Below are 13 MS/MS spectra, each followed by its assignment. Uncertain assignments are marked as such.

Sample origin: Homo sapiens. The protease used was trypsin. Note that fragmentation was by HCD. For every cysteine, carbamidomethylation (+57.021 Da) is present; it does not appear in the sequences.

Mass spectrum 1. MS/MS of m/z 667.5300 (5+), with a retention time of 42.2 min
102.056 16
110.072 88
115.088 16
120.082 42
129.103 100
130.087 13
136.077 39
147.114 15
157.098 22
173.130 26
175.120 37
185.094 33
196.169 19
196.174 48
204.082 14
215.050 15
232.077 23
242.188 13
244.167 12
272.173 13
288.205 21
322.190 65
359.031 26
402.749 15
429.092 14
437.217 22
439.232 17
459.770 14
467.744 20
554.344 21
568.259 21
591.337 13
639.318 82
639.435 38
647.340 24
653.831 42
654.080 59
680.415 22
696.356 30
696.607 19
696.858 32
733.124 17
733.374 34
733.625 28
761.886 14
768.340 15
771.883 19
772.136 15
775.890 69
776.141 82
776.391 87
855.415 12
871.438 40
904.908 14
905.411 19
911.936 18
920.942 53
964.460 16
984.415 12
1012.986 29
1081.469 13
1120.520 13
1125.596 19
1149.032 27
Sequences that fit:
  LKPGGVGAPSSSSPSPSPSARPGPPPSEEAMDFR: fairly confident
Modified residues: none
Identified fragments:
- y1, 175.120
- y2, 322.190
- y3, 437.217
- y4, 568.259
- y6, 768.340
- y8, 984.415
- y9, 1081.469
- y17(2+), 920.942
- y18(2+), 964.460
- y19(2+), 1012.986
- b2, 242.188
- b8, 680.415
- b13, 1125.596
- y17-H2O(2+), 911.936
- int(PGGVGA), 439.232
- imm E, 102.056
- imm F, 120.082

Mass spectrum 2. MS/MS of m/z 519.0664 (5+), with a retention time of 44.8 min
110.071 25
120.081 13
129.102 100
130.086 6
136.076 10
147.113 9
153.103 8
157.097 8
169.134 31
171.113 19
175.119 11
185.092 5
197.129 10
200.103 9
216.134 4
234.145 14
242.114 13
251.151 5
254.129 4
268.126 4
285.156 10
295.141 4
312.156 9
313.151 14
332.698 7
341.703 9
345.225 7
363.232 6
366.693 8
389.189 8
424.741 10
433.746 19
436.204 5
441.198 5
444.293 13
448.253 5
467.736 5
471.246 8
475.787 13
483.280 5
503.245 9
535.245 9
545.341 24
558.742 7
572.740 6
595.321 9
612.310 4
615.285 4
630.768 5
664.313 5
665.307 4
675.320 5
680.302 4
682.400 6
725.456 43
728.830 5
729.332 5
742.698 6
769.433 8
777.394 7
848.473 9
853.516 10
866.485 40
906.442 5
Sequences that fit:
  (ac)-KPVDEYKDCHLAQVPSHTVVAR: fairly confident
Modified residues: acetylation on the N-terminus
Identified fragments:
- y1, 175.119
- y3, 345.225
- y4, 444.293
- y5, 545.341
- y6, 682.400
- y6(2+), 341.703
- y7, 769.433
- y8, 866.485
- y8(2+), 433.746
- y9(2+), 483.280
- b1, 171.113
- y6-H2O(2+), 332.698
- y8-H2O, 848.473
- y8-H2O(2+), 424.741
- int(PVD), 312.156
- int(PVDE), 441.198
- imm H, 110.071
- imm Y, 136.076
Probable second peptide in the scan: HLM(ox)HLELDISDSK, charge 3, m/z 518.59; its peaks: y1 147.113, y2 234.145, b2 251.151, y4 436.204, b4 535.245, y6 664.313, y7 777.394, y8 906.442

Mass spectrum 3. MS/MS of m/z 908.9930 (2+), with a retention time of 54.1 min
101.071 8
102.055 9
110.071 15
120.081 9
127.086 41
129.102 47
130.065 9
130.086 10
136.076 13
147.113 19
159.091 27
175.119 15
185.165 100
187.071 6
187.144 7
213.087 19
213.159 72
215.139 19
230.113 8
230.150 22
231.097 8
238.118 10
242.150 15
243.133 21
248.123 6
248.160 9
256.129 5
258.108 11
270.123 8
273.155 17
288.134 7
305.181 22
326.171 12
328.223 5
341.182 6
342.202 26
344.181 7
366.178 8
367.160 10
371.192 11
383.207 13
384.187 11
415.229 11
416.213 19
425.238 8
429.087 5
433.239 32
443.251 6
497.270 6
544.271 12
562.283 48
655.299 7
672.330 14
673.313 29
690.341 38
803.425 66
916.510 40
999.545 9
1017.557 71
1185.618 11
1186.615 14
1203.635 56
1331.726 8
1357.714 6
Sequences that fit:
  VLETK(carb)WTLLQEQGTK: confident
Modified residues: carbamylation on K5
Identified fragments:
- y1, 147.113
- y2, 248.160
- y3, 305.181
- y4, 433.239
- y5, 562.283
- y6, 690.341
- y7, 803.425
- y8, 916.510
- y9, 1017.557
- y10, 1203.635
- b2, 213.159
- b3, 342.202
- b4, 443.251
- y1-H2O, 129.102
- y1-NH3, 130.086
- y2-H2O, 230.150
- y4-H2O, 415.229
- y4-NH3, 416.213
- y5-H2O, 544.271
- y6-H2O, 672.330
- y6-NH3, 673.313
- y9-H2O, 999.545
- y10-H2O, 1185.618
- y10-NH3, 1186.615
- y11-NH3, 1357.714
- b4-H2O, 425.238
- a2, 185.165
- int(TL-CO), 187.144
- int(ET-H2O), 213.087
- int(TL), 215.139
- int(QE-CO), 230.113
- int(ET), 231.097
- int(LQ), 242.150
- int(LE), 243.133
- int(QE), 258.108
- int(WT-H2O), 270.123
- int(TK(carb)), 273.155
- int(WT), 288.134
- int(LET-H2O), 326.171
- int(TLL), 328.223
- int(LET), 344.181
- int(LQE), 371.192
- imm Q, 101.071
- imm E, 102.055
- imm W, 159.091

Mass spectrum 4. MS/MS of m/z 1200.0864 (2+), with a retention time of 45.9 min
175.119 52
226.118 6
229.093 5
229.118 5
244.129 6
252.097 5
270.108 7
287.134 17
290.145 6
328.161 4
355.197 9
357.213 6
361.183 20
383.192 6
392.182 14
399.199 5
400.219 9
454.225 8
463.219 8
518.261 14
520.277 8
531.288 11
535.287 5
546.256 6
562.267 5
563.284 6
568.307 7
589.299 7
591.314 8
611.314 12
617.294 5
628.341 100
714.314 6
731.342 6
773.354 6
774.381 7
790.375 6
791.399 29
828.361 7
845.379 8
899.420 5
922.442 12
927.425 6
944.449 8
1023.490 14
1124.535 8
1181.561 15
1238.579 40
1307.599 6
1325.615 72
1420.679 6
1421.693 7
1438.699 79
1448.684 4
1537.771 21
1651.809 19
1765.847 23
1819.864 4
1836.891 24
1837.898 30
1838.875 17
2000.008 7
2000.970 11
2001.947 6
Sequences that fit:
  (carb)-KDLYANNVLSGGTTMYPGIADR: confident
Modified residues: carbamylation on the N-terminus
Identified fragments:
- y1, 175.119
- y2, 290.145
- y3, 361.183
- y5, 531.288
- y6, 628.341
- y7, 791.399
- y8, 922.442
- y9, 1023.490
- y10, 1124.535
- y11, 1181.561
- y12, 1238.579
- y13, 1325.615
- y14, 1438.699
- y15, 1537.771
- y16, 1651.809
- y17, 1765.847
- y18, 1836.891
- b2, 287.134
- b3, 400.219
- b4, 563.284
- y6-NH3, 611.314
- y7-NH3, 774.381
- y13-H2O, 1307.599
- y14-H2O, 1420.679
- y18-NH3, 1819.864
- b2-NH3, 270.108
- b3-NH3, 383.192
- b4-NH3, 546.256
- b5-NH3, 617.294
- b6-NH3, 731.342
- b7-NH3, 845.379
- b8-NH3, 944.449
- a4, 535.287
- int(NN), 229.093
- int(DL), 229.118
- int(NNV), 328.161
- int(VLSG), 357.213
- int(DLY), 392.182
- int(ANNV), 399.199
- int(DLYA), 463.219
- y14-H2O 13C, 1421.693
- y18 13C, 1837.898

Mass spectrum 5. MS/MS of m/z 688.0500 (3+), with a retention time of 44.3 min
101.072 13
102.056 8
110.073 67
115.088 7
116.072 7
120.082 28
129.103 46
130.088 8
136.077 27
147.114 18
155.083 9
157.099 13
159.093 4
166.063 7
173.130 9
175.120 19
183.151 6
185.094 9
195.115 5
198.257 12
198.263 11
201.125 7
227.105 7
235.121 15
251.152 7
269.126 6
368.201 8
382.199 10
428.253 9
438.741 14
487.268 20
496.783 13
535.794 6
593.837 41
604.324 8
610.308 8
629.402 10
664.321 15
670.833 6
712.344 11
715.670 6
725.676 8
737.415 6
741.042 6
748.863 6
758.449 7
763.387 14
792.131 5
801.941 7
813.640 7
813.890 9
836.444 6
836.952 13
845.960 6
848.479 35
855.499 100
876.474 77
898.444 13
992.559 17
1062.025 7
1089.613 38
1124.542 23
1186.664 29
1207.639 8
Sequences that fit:
  HRGPSEVLPPHPEVELLR: confident
Modified residues: none
Identified fragments:
- y1, 175.120
- y5, 629.402
- y6, 758.449
- y7, 855.499
- y7(2+), 428.253
- y8, 992.559
- y8(2+), 496.783
- y9, 1089.613
- y10, 1186.664
- y10(2+), 593.837
- b6, 664.321
- b7, 763.387
- b7(2+), 382.199
- b8, 876.474
- b8(2+), 438.741
- b9(2+), 487.268
- b10(2+), 535.794
- b11, 1207.639
- b11(2+), 604.324
- a8, 848.479
- int(GP), 155.083
- int(PS-CO), 157.099
- int(PS), 185.094
- int(PP), 195.115
- int(PE), 227.105
- int(PH), 235.121
- imm E, 102.056
- imm H, 110.073

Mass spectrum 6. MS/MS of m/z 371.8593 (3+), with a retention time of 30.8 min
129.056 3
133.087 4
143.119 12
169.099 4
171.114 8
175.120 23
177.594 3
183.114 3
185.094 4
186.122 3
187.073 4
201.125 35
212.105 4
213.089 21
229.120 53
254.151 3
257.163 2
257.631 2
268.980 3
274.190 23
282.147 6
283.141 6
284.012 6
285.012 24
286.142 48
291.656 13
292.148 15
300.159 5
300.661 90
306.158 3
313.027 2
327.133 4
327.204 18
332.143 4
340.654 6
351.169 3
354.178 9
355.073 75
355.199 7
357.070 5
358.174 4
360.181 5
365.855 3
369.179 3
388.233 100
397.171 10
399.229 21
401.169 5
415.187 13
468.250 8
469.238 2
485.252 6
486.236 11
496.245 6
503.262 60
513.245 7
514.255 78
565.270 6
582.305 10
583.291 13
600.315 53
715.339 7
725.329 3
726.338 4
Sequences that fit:
  VEGLDPDNVR: confident
Modified residues: none
Identified fragments:
- y1, 175.120
- y2, 274.190
- y3, 388.233
- y4, 503.262
- y5, 600.315
- y5(2+), 300.661
- y6, 715.339
- y6(2+), 358.174
- b2, 229.120
- b3, 286.142
- b4, 399.229
- b5, 514.255
- b7, 726.338
- y2-NH3, 257.163
- y4-H2O, 485.252
- y4-NH3, 486.236
- y5-H2O, 582.305
- y5-NH3, 583.291
- y5-H2O(2+), 291.656
- y5-NH3(2+), 292.148
- b5-H2O, 496.245
- a2, 201.125
- parent-H2O(3+), 365.855
- int(GL-CO), 143.119
- int(GL), 171.114
- int(DP-CO), 185.094
- int(EG), 187.073
- int(DP), 213.089
- int(EGL-H2O), 282.147
- int(EGL), 300.159
- int(PDN), 327.133
- int(EGLD), 415.187

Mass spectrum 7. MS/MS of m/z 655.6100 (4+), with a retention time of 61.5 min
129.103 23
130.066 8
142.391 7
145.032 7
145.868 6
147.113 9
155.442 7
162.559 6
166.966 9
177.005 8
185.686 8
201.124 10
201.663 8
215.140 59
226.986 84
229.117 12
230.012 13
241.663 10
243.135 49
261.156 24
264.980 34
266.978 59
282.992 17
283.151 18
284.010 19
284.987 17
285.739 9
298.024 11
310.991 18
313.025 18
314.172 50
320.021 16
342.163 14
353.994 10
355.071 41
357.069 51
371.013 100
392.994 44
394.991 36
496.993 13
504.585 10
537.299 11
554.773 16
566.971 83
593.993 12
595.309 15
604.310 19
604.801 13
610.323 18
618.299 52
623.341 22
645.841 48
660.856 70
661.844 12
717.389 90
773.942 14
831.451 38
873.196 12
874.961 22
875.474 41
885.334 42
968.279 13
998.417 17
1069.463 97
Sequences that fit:
  KKVWIN(deam)TSDIILVGLRDYQDNK: fairly confident
Modified residues: deamidation on N6
Identified fragments:
- y1, 147.113
- y2, 261.156
- y9(2+), 554.773
- y10(2+), 604.310
- y11(2+), 660.856
- y12(2+), 717.389
- y13(2+), 773.942
- y14(2+), 831.451
- y15(2+), 874.961
- b2(2+), 129.103
- y10-H2O(2+), 595.309

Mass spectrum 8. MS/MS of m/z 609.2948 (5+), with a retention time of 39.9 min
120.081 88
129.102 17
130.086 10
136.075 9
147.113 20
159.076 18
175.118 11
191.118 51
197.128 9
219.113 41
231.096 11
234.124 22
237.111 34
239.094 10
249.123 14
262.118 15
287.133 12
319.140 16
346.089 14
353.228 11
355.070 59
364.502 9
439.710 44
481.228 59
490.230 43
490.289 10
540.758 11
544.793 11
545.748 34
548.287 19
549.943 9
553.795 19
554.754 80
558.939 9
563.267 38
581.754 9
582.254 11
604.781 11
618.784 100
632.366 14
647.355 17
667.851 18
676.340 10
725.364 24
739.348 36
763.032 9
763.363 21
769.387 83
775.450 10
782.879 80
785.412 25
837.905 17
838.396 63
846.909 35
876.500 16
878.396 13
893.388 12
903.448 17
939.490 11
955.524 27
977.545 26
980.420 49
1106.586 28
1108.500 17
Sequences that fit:
  RPVHGESDTEQLQDDDIETTKVEMLR selected as M+1: fairly confident
Modified residues: none
Identified fragments:
- y1, 175.118
- y4, 548.287
- y5, 647.355
- y6, 775.450
- y7, 876.500
- y8, 977.545
- y9, 1106.586
- y9(2+), 553.795
- y11(2+), 667.851
- y12(2+), 725.364
- y13(2+), 782.879
- y14(2+), 846.909
- y15(2+), 903.448
- b3, 353.228
- b4, 490.289
- b8(2+), 439.710
- b9(2+), 490.230
- b10, 1108.500
- b10(2+), 554.754
- b11(2+), 618.784
- b13(2+), 739.348
- y9-H2O(2+), 544.793
- y14-H2O(2+), 837.905
- y14-NH3(2+), 838.396
- b9-H2O(2+), 481.228
- b10-H2O(2+), 545.748
- int(PV), 197.128
- int(TE), 231.096
- int(DDD), 346.089

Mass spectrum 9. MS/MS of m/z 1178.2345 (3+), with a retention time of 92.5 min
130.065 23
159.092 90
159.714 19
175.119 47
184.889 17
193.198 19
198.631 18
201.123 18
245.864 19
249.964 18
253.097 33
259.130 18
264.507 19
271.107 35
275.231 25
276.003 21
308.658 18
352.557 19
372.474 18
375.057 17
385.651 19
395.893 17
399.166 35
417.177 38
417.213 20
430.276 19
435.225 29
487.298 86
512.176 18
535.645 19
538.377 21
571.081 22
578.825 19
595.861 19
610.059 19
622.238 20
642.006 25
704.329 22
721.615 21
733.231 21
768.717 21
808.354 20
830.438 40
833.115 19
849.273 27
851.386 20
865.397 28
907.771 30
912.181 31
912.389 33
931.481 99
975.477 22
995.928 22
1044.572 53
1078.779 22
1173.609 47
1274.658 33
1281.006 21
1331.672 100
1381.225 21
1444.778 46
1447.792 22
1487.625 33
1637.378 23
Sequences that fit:
  WTEYGLTFTEKWNTDNTLGTEITVEDQLAR selected as M+1: leaning
  WTEYGLTFTEKWN(deam)TDNTLGTEITVEDQLAR: doubtful
Identified fragments (top candidate):
- y1, 175.119
- y4, 487.298
- y7, 830.438
- y8, 931.481
- y9, 1044.572
- y10, 1173.609
- y11, 1274.658
- y12, 1331.672
- y13, 1444.778
- b3, 417.177
- b7, 851.386
- b3-H2O, 399.166
- int(YGLT), 435.225
- imm W, 159.092

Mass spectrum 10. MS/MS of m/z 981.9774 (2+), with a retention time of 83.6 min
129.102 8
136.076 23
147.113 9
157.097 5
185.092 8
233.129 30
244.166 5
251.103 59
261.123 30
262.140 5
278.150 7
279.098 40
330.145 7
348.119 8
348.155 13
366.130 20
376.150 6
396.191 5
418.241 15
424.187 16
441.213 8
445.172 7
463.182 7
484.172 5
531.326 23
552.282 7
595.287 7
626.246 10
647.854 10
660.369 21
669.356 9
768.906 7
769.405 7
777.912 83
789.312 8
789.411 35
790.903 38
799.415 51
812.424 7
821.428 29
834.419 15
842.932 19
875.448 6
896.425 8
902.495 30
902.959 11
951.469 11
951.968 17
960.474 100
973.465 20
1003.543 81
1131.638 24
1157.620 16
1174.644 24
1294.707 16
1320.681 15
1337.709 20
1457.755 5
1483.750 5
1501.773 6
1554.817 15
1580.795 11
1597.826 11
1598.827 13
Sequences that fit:
  DYSPYYK(carb)TIEELRDK: confident
Modified residues: carbamylation on K7
Identified fragments:
- y1, 147.113
- y2, 262.140
- y3, 418.241
- y4, 531.326
- y5, 660.369
- y6, 789.411
- y7, 902.495
- y8, 1003.543
- y9, 1174.644
- y10, 1337.709
- y10(2+), 669.356
- y12, 1597.826
- y12(2+), 799.415
- y13(2+), 842.932
- b2, 279.098
- b3, 366.130
- b4, 463.182
- b5, 626.246
- b6, 789.312
- y1-H2O, 129.102
- y9-NH3, 1157.620
- y10-NH3, 1320.681
- y11-NH3, 1483.750
- y12-NH3, 1580.795
- y12-NH3(2+), 790.903
- y13-NH3(2+), 834.419
- b3-H2O, 348.119
- b4-H2O, 445.172
- a2, 251.103
- parent-NH3(2+), 973.465
- int(SP-CO), 157.097
- int(SP), 185.092
- int(PY-CO), 233.129
- int(PY), 261.123
- int(YSP-H2O), 330.145
- int(YSP), 348.155
- int(PYY), 424.187
- int(PYYK(carb)), 595.287
- imm Y, 136.076
- y12 13C, 1598.827

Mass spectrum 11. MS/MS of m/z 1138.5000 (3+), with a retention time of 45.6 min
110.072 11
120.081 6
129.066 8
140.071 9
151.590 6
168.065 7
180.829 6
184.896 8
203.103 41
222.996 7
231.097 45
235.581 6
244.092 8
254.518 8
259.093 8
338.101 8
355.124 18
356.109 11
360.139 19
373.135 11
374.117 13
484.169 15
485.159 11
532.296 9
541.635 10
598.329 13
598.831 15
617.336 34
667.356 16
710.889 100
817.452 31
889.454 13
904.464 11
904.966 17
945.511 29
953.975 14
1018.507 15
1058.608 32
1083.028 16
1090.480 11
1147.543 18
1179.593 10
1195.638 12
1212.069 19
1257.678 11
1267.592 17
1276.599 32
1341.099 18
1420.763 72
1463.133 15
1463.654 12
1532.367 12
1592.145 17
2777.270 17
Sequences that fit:
  TEEQDEEEEEEEEDELPQHLQSLGQLSGR selected as M+1: fairly confident
Modified residues: none
Identified fragments:
- y6, 617.336
- y8, 817.452
- y9, 945.511
- y10, 1058.608
- y11, 1195.638
- y11(2+), 598.329
- y13, 1420.763
- y13(2+), 710.889
- y16(2+), 889.454
- y17(2+), 953.975
- y18(2+), 1018.507
- y19(2+), 1083.028
- y20(2+), 1147.543
- y21(2+), 1212.069
- y22(2+), 1276.599
- y23(2+), 1341.099
- y25(2+), 1463.133
- b2, 231.097
- b3, 360.139
- y22-H2O(2+), 1267.592
- a2, 203.103
- int(QD), 244.092
- int(EE), 259.093
- int(EQD-H2O), 355.124
- int(DEE-H2O), 356.109
- int(EQD), 373.135
- int(DEE), 374.117
- imm H, 110.072
- y11(2+) 13C, 598.831

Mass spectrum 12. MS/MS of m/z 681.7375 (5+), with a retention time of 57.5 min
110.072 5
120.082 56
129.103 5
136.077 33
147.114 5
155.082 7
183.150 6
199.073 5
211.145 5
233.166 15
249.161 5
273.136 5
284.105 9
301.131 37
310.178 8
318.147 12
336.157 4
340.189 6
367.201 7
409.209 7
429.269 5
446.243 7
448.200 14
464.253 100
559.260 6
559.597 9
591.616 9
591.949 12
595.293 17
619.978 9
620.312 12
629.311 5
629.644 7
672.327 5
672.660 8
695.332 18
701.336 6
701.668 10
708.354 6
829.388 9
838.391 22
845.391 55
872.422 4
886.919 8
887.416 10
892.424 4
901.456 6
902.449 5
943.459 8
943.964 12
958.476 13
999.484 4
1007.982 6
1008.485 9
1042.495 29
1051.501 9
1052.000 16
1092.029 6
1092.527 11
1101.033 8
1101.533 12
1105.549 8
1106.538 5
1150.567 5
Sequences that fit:
  YHFFLYKHTHEGDPLESVVFIYSMPGYK: confident
Modified residues: none
Identified fragments:
- y1, 147.114
- y2, 310.178
- y3, 367.201
- y4, 464.253
- y5, 595.293
- y7, 845.391
- y8, 958.476
- y9, 1105.549
- b2, 301.131
- b3, 448.200
- b5, 708.354
- b13(2+), 838.391
- b13(3+), 559.260
- b14(2+), 886.919
- b14(3+), 591.616
- b15(2+), 943.459
- b15(3+), 629.311
- b16(2+), 1007.982
- b16(3+), 672.327
- b17(2+), 1051.501
- b17(3+), 701.336
- b18(2+), 1101.033
- b19(2+), 1150.567
- y1-H2O, 129.103
- y4-H2O, 446.243
- b13-H2O(2+), 829.388
- b17-H2O(2+), 1042.495
- b18-H2O(2+), 1092.029
- b18-NH3(2+), 1092.527
- a2, 273.136
- int(PG), 155.082
- int(PL-CO), 183.150
- int(PL), 211.145
- int(PGY), 318.147
- int(PLE), 340.189
- imm H, 110.072
- imm F, 120.082
- imm Y, 136.077
- b13(3+) 13C, 559.597
- b14(3+) 13C, 591.949
- b15(3+) 13C, 629.644
- b16(3+) 13C, 672.660
- b17(3+) 13C, 701.668
- b14(2+) 13C, 887.416
- b15(2+) 13C, 943.964
- b16(2+) 13C, 1008.485
- b17(2+) 13C, 1052.000
- b18(2+) 13C, 1101.533

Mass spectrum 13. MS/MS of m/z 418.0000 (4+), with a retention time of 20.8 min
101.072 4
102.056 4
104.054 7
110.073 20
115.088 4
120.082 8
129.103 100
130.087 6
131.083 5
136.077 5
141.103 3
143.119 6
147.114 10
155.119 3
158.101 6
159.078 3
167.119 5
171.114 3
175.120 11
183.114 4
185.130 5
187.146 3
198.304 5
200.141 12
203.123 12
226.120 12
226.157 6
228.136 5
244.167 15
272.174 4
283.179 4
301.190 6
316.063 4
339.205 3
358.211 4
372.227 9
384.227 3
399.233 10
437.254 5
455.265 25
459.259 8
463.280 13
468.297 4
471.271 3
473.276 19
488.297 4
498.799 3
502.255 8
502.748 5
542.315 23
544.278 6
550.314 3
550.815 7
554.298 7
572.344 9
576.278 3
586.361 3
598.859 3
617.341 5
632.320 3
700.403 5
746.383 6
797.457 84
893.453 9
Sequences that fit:
  KATATISAKPQITNPK: confident
Modified residues: none
Identified fragments:
- y1, 147.114
- y2, 244.167
- y3, 358.211
- y4, 459.259
- y5, 572.344
- y6, 700.403
- y7, 797.457
- y7(2+), 399.233
- y8(2+), 463.280
- y9(2+), 498.799
- y10(2+), 542.315
- y11(2+), 598.859
- b2, 200.141
- b3, 301.190
- b4, 372.227
- b5, 473.276
- b6, 586.361
- y1-H2O, 129.103
- y1-NH3, 130.087
- y2-H2O, 226.157
- b2-NH3, 183.114
- b3-H2O, 283.179
- b5-H2O, 455.265
- b5-H2O(2+), 228.136
- int(SA-CO), 131.083
- int(SA), 159.078
- int(PQ), 226.120
- int(PQI), 339.205
- int(SAKP), 384.227
- int(PQITN), 554.298
- imm Q, 101.072